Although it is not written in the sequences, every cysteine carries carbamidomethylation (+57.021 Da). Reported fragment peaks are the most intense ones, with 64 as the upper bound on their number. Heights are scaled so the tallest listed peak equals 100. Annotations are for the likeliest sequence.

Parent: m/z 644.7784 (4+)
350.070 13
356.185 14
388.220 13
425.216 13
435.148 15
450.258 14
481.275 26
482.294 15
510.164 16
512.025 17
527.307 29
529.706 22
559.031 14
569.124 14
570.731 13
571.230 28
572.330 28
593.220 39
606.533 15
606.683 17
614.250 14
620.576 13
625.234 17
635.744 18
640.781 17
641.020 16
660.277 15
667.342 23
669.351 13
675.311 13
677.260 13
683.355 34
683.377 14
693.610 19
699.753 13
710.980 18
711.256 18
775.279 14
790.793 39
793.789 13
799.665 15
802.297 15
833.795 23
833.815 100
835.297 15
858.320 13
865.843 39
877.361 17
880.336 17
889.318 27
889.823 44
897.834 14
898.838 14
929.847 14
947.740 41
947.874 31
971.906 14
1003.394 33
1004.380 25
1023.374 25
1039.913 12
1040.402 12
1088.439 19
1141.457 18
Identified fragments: 1003.394: y8+; 570.731: y9++ +H; 833.815: y13++; 897.834: y14++ +Q; 1039.913: y17++ +GQV; 693.610: y17+++; 683.377: b7+; 699.753: y11-H2O++; 865.843: y14-CH4SO++; 889.318: y14-NH3++; 889.823: y14-NH3++ 13C
Peptide: PISSIGQVQSYM[Oxidation]EHHCNNSTDR [0.35]
Precursor neutral mass: 2575.084 Da

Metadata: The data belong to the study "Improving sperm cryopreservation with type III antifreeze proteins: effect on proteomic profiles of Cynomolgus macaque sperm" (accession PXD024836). Sample details: organism: Macaca fascicularis; material: sperm. Proteolytic enzyme: trypsin. Recorded on timsTOF Pro.